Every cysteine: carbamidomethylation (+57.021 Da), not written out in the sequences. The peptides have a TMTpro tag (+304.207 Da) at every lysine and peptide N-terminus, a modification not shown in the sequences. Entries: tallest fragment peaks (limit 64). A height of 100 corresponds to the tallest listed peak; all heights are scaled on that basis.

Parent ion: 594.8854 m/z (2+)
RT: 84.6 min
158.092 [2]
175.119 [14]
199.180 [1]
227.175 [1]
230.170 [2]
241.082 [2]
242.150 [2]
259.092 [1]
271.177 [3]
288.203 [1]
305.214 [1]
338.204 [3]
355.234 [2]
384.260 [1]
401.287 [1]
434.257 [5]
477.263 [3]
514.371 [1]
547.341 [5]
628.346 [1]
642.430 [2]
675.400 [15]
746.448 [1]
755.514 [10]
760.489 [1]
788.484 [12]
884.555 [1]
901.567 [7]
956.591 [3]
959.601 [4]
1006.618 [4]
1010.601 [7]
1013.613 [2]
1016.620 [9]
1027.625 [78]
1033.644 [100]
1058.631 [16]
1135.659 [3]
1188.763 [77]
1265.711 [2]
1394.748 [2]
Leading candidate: EIQILLR
Certainty: 0.99
Precursor error: -0.0 ppm
Cleavages seen: 6 of 6
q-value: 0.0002
Neutral mass: 1187.756 Da
Residues the ladder does not order: none
Ion assignments:
m/z 175.119: y1
m/z 288.203: y2
m/z 401.287: y3
m/z 514.371: y4
m/z 642.430: y5
m/z 755.514: y6
m/z 434.257: b1
m/z 547.341: b2
m/z 675.400: b3
m/z 788.484: b4
m/z 901.567: b5
m/z 158.092: y1-NH3
m/z 271.177: y2-NH3
m/z 384.260: y3-NH3
m/z 760.489: a4
m/z 1188.763: precursor
m/z 305.214: tag ion

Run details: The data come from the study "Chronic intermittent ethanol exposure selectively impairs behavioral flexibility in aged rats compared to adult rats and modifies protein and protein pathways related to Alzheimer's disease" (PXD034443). Species of origin: Rattus norvegicus. Conditions of this sample: material: hippocampus; time: young adult (8 weeks old at start); tmt mix: ethanol gavage and water gavage rats; fraction: 8. Peptides were generated by digestion with trypsin. The mass spectrometer was Q Exactive HF.